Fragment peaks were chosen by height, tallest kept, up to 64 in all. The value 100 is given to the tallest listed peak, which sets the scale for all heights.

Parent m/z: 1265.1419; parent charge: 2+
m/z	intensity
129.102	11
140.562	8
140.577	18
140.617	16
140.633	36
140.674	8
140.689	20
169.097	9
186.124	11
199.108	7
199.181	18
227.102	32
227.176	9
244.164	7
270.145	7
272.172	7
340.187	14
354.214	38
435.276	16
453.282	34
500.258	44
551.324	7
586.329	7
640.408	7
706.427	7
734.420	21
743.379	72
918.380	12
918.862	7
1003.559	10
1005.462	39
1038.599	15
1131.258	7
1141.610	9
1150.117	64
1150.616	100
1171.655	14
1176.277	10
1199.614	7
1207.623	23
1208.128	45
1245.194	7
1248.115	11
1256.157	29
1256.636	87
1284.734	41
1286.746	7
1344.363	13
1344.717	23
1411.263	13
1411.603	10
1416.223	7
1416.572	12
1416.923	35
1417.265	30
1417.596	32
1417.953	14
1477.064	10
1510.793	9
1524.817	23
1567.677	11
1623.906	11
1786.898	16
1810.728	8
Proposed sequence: DDGSVLRFDGNAVVIIDKDNNPR [0.90]
PTMs: none
Chemical formula: C107H173N33O38
Calculated mass: 2528.2619 Da
Error: +2.9 ppm
Explained intensity: 40%
From protein: Large ribosomal subunit protein uL14 (rplN, B2UMS9)
Species: Akkermansia muciniphila
Measured neutral mass: 2528.269 Da
Stretches of unproven order: G3-R7, F8-D9, G10-D17, K18-D19, P22-R23
Marked peaks:
129.102	11	?
140.562	8	?
140.577	18	?
140.617	16	?
140.633	36	?
140.674	8	?
140.689	20	?
169.097	9	?
186.124	11	?
199.108	7	?
199.181	18	?
227.102	32	?
227.176	9	?
244.164	7	?
270.145	7	?
272.172	7	y2
340.187	14	?
354.214	38	?
435.276	16	?
453.282	34	?
500.258	44	y4
551.324	7	?
586.329	7	?
640.408	7	?
706.427	7	?
734.420	21	?
743.379	72	b7
918.380	12	?
918.862	7	?
1003.559	10	?
1005.462	39	b9
1038.599	15	?
1131.258	7	?
1141.610	9	y21-NH3++
1150.117	64	y21++
1150.616	100	y21++ isotope
1171.655	14	?
1176.277	10	?
1199.614	7	?
1207.623	23	y22++
1208.128	45	y22++ isotope
1245.194	7	?
1248.115	11	?
1256.157	29	?
1256.636	87	parent-NH3++
1284.734	41	?
1286.746	7	?
1344.363	13	?
1344.717	23	?
1411.263	13	?
1411.603	10	?
1416.223	7	?
1416.572	12	?
1416.923	35	?
1417.265	30	?
1417.596	32	?
1417.953	14	?
1477.064	10	?
1510.793	9	?
1524.817	23	y14
1567.677	11	?
1623.906	11	?
1786.898	16	b17
1810.728	8	?

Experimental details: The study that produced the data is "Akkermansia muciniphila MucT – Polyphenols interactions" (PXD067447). The sample analysed here came from Akkermansia muciniphila ATCC BAA-835. Sample conditions: strain: MucT (ATCC BAA-835); material: cells; medium: basal medium; treatment: vehicle control; time: 12 h. Enzymatic digestion was performed using trypsin. Fragmentation by HCD; spectra measured on Orbitrap Exploris 480.